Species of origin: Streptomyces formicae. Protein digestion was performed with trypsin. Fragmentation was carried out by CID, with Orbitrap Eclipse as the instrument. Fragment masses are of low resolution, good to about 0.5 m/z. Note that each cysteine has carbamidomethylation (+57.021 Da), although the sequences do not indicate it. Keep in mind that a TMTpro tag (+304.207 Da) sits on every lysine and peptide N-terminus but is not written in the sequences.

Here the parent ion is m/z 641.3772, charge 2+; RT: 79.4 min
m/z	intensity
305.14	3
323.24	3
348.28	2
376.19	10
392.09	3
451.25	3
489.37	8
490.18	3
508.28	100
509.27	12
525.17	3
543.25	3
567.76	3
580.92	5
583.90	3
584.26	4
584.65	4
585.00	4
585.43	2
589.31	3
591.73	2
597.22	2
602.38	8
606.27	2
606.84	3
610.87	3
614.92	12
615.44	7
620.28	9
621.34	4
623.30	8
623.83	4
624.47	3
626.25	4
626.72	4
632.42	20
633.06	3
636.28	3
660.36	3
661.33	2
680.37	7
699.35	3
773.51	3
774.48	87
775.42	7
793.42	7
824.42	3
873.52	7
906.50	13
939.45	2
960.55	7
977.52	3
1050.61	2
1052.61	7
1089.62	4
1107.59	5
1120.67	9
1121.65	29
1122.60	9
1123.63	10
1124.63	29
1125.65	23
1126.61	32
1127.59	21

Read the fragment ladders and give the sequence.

Precursor m/z 641.3772 at 2+ works out to 1280.740 Da neutral mass.

y-ion ladder, read starting at the C-terminus, from H2O plus a proton (19.018):
y(n) 508.28: +489.26 = maybe G + K(+304.21); order not shown
y(n) 623.30: +115.02 = D
y(n) 680.37: +57.07 = G
y(n) 793.42: +113.05 = L/I
y(n) 906.50: +113.08 = L/I
How far from the last y ion to MH+? 375.25 = A with the terminal +304.21

The b series is read from the N-terminus and starts from a proton (1.007):
b1 376.19: +375.18 = A with the terminal +304.21
b2 489.37: +113.18 = L/I
b3 602.38: +113.01 = L/I
b5 774.48: +172.10 = maybe A + T, or D + G; order not shown
b6 873.52: +99.04 = V
b7 960.55: +87.03 = S
b8 1107.59: +147.04 = F
Subtracting water and the last b ion from MH+: 156.15 = R

Assigned peptide ALLGDVSFR, theoretical mass 1280.741 Da. The steps do not tell L from I, so the letters chosen there are not shown by the ladders.

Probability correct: 99%
Ion assignments: 508.28 = y4 | 774.48 = b5 | 632.42 = prec-H2O 2+ | 906.50 = y8 | 509.27 = y4 isotope | 376.19 = b1 | 489.37 = b2 | 602.38 = b3 | 623.30 = y5 | 680.37 = y6 | 793.42 = y7 | 960.55 = b7 | 873.52 = b6 | 1107.59 = b8 | 1089.62 = b8-H2O | 305.14 = y2-NH3 | 348.28 = a1 | 606.27 = y5-NH3